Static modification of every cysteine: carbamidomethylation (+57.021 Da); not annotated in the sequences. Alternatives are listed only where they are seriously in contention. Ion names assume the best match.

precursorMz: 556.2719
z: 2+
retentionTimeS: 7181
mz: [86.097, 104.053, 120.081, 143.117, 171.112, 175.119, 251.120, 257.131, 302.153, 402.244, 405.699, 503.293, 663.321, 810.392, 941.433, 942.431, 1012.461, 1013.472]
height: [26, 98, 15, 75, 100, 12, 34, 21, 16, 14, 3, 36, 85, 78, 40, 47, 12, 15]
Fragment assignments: {"175.119": "y1", "402.244": "y4", "503.293": "y5", "663.321": "y6", "810.392": "y7", "405.699": "y7^2", "941.433": "y8", "1012.461": "y9", "171.112": "b2", "302.153": "b3", "143.117": "a2", "86.097": "L/I immonium", "104.053": "M immonium", "120.081": "F immonium", "942.431": "y8+i"}
Leading candidate: VAMFCTGGIR, probability 99%
Modified residues: only the fixed ones
Formula: C47H78N14O13S2
Theoretical neutral mass: 1110.5314 Da
Precursor error: -2.0 ppm
Organism: Pseudomonas putida
Measured neutral mass: 1110.529 Da
Residues the ladder does not order: G7-I9

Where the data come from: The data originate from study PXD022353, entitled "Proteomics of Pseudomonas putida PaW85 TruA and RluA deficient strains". Species: Pseudomonas putida KT2440. Conditions of this sample: strain: PaW85 (KT2440 isogenic); material: whole cells; genotype: truA deletion; medium: M9 glucose + casamino acids; time: mid-log phase. For digestion, trypsin was used. Measurements were performed with LTQ Orbitrap XL as the instrument.